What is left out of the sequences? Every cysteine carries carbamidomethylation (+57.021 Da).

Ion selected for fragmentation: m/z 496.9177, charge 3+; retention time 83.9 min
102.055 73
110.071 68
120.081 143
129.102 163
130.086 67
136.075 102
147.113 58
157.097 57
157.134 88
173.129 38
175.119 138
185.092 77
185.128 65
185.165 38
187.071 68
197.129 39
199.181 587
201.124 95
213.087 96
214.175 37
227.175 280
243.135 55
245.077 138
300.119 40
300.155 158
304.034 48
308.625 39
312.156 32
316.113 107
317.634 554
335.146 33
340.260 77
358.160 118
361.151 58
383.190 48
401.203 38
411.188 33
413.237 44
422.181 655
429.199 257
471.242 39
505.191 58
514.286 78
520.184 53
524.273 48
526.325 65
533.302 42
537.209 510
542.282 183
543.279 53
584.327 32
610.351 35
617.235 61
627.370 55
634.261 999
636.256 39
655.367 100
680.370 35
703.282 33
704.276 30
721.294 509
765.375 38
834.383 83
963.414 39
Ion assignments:
y1 +R	175.119
y2 +C	335.146
y3 +S	422.181
y4 +D	537.209
y5 +P	634.261
y5++	317.634
y6 +S	721.294
y6++	361.151
y7 +I	834.383
y8 +E	963.414
b2 +II	227.175
b3 +L	340.260
b5 +AD	526.325
b6 +E	655.367
y4-NH3	520.184
y5-NH3	617.235
y6-H2O	703.282
a2	199.181
a6	627.370
internal SP-CO	157.097
internal LA-CO	157.134
internal IS-CO	173.129
internal SP	185.092
internal LA	185.128
internal AD	187.071
internal IS	201.124
internal PD	213.087
internal EI	243.135
internal DE	245.077
internal SPD	300.119
internal LAD	300.155
internal ADE	316.113
internal DEI	358.160
internal ILAD	413.237
internal LADE	429.199
imm(E)	102.055
Rank 1: IILADEISPDSCR
Confidence in the match: 0.99
Precursor mass error: +1.5 ppm | Matched intensity: 80% | Backbone bonds with an ion: 10 of 12 | From protein: Phosphoribosylaminoimidazole-succinocarboxamide synthase (purC, A0ABN0BBS4) | Position in protein: 189-201 | Species: Helicobacter cinaedi

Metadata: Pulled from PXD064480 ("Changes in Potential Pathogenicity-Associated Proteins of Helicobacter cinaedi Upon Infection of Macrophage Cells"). Taxonomy: Helicobacter cinaedi CCUG 18818 = ATCC BAA-847. Recorded for this sample: strain: ATCC BAA-847. The sample was digested using trypsin. Note that the instrument was Q Exactive HF.